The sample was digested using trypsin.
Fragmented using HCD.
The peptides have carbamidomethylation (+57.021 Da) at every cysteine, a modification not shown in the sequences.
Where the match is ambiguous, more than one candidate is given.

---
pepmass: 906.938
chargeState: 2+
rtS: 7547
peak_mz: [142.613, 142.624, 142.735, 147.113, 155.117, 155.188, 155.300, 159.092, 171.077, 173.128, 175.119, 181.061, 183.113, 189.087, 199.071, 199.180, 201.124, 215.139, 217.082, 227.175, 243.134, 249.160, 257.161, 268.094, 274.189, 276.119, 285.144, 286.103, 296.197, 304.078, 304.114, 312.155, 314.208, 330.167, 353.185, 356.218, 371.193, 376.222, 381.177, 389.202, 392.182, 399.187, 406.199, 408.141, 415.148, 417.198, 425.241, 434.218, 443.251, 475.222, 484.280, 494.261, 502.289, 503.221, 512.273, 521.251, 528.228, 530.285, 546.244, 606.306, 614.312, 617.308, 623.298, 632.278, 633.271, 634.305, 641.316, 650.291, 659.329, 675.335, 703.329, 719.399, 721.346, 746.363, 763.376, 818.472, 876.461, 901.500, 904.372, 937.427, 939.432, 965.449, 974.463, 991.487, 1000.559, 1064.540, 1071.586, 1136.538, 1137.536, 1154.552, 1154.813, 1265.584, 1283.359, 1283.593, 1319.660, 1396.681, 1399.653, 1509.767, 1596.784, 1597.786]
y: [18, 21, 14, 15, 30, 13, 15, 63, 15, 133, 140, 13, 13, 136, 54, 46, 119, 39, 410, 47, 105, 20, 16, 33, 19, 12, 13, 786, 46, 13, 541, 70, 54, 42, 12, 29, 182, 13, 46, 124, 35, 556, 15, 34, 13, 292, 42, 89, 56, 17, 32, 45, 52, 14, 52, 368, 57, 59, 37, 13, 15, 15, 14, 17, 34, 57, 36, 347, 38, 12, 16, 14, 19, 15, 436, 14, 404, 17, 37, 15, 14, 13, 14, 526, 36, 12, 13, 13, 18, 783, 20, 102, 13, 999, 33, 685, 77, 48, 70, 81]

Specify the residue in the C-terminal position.
Arginine (R)

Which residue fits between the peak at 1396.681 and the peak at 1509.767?
Here the gap is 113.086, a match for leucine or isoleucine (L/I) with its residue mass of 113.084.

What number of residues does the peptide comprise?
Its length is 15 residues.

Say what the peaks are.
y1+ (175.119), y2+ (274.189), y3+ (434.218), y4+ (521.251), y5+ (650.291), y6+ (763.376), y7+ (876.461), y8+ (991.487), y9+ (1154.552), y10+ (1283.593), y11+ (1396.681), y12+ (1509.767), y13+ (1596.784), b2+ (217.082), b3+ (304.114), b4+ (417.198), b5+ (530.285), b6+ (659.329), y2-NH3+ (257.161), y5-H2O+ (632.278), y5-NH3+ (633.271), y8-NH3+ (974.463), y9-H2O+ (1136.538), y9-NH3+ (1137.536), y10-H2O+ (1265.584), b2-H2O+ (199.071), b3-H2O+ (286.103), b4-H2O+ (399.187), b5-H2O+ (512.273), b6-H2O+ (641.316), a2+ (189.087), a3+ (276.119), a4+ (389.202), a5+ (502.289), internal SI-CO (173.128), internal SI-H2O (183.113), internal II-CO (199.180), internal SI (201.124), internal IE-CO (215.139), internal II (227.175), internal IE (243.134), internal SII-H2O (296.197), internal ESI-H2O (312.155), internal SII (314.208), internal ESI (330.167), internal IIE (356.218), internal YDI (392.182), internal IEY (406.199), internal EYD (408.141), internal ESII (443.251), y13+ iso1 (1597.786)

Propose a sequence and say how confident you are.
SESIIEYDILESCVR (prob. 0.99)

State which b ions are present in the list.
b2, b3, b4, b5 and b6.